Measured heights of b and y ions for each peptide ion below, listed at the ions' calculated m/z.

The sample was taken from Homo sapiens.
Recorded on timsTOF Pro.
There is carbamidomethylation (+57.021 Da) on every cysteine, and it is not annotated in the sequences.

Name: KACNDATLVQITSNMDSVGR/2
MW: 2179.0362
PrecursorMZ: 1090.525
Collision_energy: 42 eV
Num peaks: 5
660.277 100 b6
778.351 72 y7
874.409 23 b8
973.477 28 b9
1207.574 77 y11

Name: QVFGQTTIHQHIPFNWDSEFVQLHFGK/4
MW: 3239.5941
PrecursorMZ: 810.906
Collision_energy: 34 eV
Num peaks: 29
351.203 48 y3
365.206 53 y6^2+
375.203 52 b3
432.224 64 b4
488.262 53 y4
488.274 52 y8^2+
596.311 76 y10^2+
601.346 43 y5
639.323 100 b11^2+
729.404 71 y6
744.391 21 b13^2+
746.865 47 y12^2+
803.886 37 y13^2+
817.926 45 b14^2+
828.473 56 y7
874.947 24 b15^2+
925.947 72 y15^2+
975.541 54 y8
982.489 34 y16^2+
1012.521 57 b9
1025.500 34 b17^2+
1104.584 52 y9
1115.047 58 y18^2+
1191.616 62 y10
1207.072 22 b20^2+
1277.639 24 b11
1306.643 11 y11
1320.635 63 b22^2+
1405.196 12 y23^2+

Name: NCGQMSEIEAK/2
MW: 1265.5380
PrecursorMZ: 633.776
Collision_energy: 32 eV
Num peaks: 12
218.150 76 y2
275.081 52 b2
332.102 54 b3
347.193 12 y3
460.277 41 y4
589.319 24 y5
591.201 86 b5
676.351 57 y6
807.392 69 y7
935.450 37 y8
992.472 100 y9
1049.403 36 b9

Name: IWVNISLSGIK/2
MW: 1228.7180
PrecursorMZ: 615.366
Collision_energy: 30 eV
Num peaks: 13
300.171 100 b2
317.218 48 y3
399.239 40 b3
404.250 83 y4
513.282 70 b4
517.334 38 y5
604.366 88 y6
713.398 68 b6
717.451 27 y7
831.493 82 y8
913.514 44 b8
930.562 70 y9
1116.641 36 y10

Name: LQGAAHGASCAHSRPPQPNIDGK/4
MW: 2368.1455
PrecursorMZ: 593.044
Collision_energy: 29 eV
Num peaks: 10
204.134 100 y2
432.245 32 y4
604.823 86 y11^2+
635.326 33 b7
643.341 12 y6
673.352 87 y12^2+
896.431 75 y17^2+
965.505 66 y9
1000.479 37 y19^2+
1208.638 12 y11

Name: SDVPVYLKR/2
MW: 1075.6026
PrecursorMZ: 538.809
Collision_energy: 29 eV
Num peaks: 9
302.135 29 b3
303.214 100 y2
399.187 52 b4
416.298 30 y3
579.361 86 y4
678.430 38 y5
774.403 26 b7
775.482 97 y6
902.498 28 b8

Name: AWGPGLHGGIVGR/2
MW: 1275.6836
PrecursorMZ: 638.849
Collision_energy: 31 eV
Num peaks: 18
258.124 32 b2
315.145 24 b3
331.209 10 y3
469.219 26 b5
501.314 30 y5
558.336 62 y6
582.303 32 b6
695.395 100 y7
719.362 31 b7
776.384 28 b8
808.479 36 y8
865.500 22 y9
946.489 14 b10
962.553 34 y10
1019.574 70 y11
1045.558 22 b11
1102.579 5 b12
1205.654 24 y12

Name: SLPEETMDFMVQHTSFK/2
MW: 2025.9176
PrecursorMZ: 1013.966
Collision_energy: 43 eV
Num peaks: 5
482.261 61 y4
1050.445 100 b9
1239.583 25 y10
1280.554 67 b11
1370.623 75 y11

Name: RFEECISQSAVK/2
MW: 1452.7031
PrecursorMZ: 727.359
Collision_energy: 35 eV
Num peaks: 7
246.181 100 y2
562.262 62 b4
619.341 12 y6
722.293 54 b5
835.377 14 b6
1208.536 68 b10
1307.605 30 b11